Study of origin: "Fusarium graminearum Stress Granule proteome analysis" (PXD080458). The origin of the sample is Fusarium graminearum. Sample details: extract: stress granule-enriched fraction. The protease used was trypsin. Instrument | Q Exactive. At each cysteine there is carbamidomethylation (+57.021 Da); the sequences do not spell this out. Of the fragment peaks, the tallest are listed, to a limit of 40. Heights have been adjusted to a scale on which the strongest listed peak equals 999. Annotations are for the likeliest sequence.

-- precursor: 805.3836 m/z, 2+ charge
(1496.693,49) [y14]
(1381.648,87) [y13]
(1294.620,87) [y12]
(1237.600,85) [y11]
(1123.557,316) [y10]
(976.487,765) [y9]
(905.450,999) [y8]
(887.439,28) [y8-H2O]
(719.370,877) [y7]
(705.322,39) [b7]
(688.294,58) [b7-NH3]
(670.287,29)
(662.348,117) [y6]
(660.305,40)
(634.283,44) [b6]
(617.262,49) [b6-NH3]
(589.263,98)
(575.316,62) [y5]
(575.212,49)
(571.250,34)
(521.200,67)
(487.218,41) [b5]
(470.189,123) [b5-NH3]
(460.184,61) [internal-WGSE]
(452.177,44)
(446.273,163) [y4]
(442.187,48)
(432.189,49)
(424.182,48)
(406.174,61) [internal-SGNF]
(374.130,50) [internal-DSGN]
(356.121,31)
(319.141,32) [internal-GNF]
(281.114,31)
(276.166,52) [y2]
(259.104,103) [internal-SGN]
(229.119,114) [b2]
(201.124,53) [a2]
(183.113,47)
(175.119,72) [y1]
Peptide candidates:
1. LDSGNFAWGSEGLTR (0.99)
Elemental formula: C70H104N20O24
Explained intensity: 88%
Bond coverage: 13 of 14
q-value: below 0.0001
Protein: 40S ribosomal protein S8 (FUG_LOCUS541995, A0A2H3FSS2)
Position in protein: 60-74
Protein's organism: Gibberella zeae
Order not fixed by the main ion series: G12-L13